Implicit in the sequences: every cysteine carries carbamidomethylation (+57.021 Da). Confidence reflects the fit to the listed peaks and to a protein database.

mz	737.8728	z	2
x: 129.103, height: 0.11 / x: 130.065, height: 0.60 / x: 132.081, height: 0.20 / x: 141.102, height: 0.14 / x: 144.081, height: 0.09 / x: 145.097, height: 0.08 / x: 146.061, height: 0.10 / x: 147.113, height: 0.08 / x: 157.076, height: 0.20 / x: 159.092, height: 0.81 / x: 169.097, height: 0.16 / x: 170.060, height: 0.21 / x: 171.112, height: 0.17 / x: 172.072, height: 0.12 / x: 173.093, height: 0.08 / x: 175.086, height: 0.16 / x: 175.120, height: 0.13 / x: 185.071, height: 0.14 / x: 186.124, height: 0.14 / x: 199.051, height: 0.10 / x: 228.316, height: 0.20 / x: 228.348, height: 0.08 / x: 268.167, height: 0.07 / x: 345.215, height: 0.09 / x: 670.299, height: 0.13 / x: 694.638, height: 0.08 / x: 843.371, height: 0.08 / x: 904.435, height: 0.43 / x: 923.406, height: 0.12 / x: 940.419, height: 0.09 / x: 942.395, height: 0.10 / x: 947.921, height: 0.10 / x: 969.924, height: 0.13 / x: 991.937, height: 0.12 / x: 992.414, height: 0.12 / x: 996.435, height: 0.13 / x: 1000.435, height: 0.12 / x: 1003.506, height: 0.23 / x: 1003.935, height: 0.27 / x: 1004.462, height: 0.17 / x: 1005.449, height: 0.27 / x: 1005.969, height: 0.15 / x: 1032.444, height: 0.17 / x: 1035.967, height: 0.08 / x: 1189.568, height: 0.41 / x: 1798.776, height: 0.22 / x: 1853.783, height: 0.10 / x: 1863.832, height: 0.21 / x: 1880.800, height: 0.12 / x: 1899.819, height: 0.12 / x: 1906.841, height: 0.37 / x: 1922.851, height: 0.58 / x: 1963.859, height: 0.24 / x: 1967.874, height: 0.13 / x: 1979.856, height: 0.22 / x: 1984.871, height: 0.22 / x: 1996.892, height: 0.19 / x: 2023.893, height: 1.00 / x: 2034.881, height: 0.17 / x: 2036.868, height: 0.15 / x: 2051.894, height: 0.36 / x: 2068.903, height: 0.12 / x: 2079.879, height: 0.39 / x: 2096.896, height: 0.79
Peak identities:
147.113 → y1 +K
904.435 → y8
1003.506 → y9 +V
1189.568 → y11 +GE
173.093 → b2 +AT
129.103 → y1-H2O
268.167 → b3-H2O
145.097 → a2
Matches:
* ATIGEVGNEEQSLK (prob. 90%)
Modifications: none
Chemical formula: C61H103N17O25
Explained intensity: 11%
Backbone bonds with an ion: 5 of 13
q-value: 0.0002

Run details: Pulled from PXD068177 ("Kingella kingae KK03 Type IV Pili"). Derived from Kingella kingae PYKK081. Sample conditions: strain: KK03; genotype: wild type; material: purified type IV pili; medium: chocolate agar. The peptides come from proteins digested with trypsin. Instrument for these spectra: Orbitrap Exploris 480.